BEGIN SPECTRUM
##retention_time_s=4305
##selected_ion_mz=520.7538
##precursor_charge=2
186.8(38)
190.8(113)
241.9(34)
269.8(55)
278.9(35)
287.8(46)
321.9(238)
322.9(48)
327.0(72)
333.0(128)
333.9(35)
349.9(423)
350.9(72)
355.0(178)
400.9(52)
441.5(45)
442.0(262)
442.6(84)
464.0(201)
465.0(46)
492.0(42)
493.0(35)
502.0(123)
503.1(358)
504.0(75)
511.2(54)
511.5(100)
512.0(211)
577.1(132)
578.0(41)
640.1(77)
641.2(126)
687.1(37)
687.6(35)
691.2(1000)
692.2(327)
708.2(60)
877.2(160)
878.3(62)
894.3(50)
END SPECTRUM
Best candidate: YWNIMWK
Conf.: secure
Modified residues: none
Formula: C52H69N11O10S
Error: -1.8 ppm
Matched intensity: 56%
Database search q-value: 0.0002
Order not fixed by the main ion series: N3-M5
What each peak is:
| m/z | ion |
|---|---|
| 321.9 | a_2 |
| 333.0 | y_2 |
| 349.9 | b_2 |
| 350.9 | b_2 iso1 |
| 464.0 | b_3 or y_3 |
| 511.5 | parent-H2O++ |
| 577.1 | y_4 or b_4 |
| 691.2 | y_5 |
| 692.2 | y_5 iso1 |
| 708.2 | b_5 |
| 877.2 | y_6 |
| 878.3 | y_6 iso1 |
| 894.3 | b_6 |

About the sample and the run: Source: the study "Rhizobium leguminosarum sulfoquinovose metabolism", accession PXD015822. This sample is of Rhizobium cf. leguminosarum origin. Recorded for this sample: material: whole cell lysate; treatment: sulfoquinovose. Digestion protease: trypsin. Fragmentation by CID; spectra measured on LTQ Orbitrap Elite. Fragment m/z values are accurate only to about 0.5.